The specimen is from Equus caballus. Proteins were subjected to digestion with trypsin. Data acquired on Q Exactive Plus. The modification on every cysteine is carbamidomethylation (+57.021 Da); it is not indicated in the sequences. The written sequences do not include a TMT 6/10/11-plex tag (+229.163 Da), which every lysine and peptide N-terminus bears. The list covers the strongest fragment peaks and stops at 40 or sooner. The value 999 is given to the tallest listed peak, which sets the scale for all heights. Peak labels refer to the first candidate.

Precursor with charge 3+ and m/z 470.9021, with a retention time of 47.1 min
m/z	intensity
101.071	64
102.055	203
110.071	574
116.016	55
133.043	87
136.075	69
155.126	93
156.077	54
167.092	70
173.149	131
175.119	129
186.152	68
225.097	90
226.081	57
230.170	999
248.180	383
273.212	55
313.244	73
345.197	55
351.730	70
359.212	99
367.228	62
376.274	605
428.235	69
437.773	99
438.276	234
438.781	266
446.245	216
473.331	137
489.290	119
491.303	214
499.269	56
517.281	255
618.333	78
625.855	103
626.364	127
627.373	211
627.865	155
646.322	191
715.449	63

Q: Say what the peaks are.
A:
376.27 → y1+ +K
491.30 → y2+ +D
359.21 → b1+ +E
446.25 → b2+ +S
517.28 → b3+ +A
646.32 → b4+ +E
428.24 → b2-H2O+
499.27 → b3-H2O+
489.29 → a3+
102.06 → imm E
133.04 → imm C(cam)
230.17 → whole tag

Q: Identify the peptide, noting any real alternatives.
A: ESAENCDK
Match probability: 99%
Alternative assignments: none close

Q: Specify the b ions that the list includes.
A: b1, b2, b3 and b4.

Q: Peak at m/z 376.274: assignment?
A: The signal at m/z 376.274 corresponds to y1+, namely the last residue (K), charge 1+.